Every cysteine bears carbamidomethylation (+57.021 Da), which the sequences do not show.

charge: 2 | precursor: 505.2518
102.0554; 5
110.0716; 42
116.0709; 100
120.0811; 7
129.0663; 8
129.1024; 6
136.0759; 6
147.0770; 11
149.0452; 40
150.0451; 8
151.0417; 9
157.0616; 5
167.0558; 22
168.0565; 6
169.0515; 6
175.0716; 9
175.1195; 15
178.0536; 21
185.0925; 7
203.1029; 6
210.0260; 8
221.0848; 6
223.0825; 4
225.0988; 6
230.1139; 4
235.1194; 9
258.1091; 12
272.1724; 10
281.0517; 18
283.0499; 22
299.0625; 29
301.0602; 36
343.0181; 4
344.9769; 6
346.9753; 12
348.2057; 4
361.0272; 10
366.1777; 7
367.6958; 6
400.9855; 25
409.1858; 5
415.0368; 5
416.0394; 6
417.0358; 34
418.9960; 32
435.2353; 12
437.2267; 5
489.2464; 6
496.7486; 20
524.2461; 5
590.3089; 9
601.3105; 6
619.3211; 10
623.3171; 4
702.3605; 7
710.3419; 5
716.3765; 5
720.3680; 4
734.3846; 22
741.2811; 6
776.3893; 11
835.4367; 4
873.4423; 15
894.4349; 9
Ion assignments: y1 (116.0709) | y2 (203.1029) | y5 (524.2461) | y7 (734.3846) | y7^2 (367.6958) | y8 (835.4367) | b2 (175.0716) | b6 (623.3171) | b7 (710.3419) | b9 (894.4349) | y2-18 (185.0925) | y6-18 (619.3211) | y7-18 (716.3765) | b2-18 (157.0616) | b3-18 (258.1091) | a2 (147.0770) | internal-PLH (348.2057) | internal-HSPS (409.1858) | internal-PLHS (435.2353) | imm(H) (110.0716)
Ranking:
- SSTPLHSPSP - high
Mods: none
Chemical formula: C43H68N12O16
Precursor error: +1.4 ppm
Matched intensity: 34%
Bonds covered: 7 of 9
Protein match: BAG family molecular chaperone regulator 3 (BAG3, O95817)
Residues: 283-292
Taxon: Homo sapiens
Peptide ends: one end was not made by the enzyme

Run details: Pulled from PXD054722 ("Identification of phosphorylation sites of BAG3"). The sample was sourced from Homo sapiens. Experimental condition: strain: HEK293; material: cells; genotype: BAG3-FLAG + CaMKIIδ(D-S)-Myc overexpression; extract: anti-FLAG immunoprecipitate, BAG3 gel band, trypsin digest. Digestion: trypsin. These are HCD spectra acquired on Q Exactive.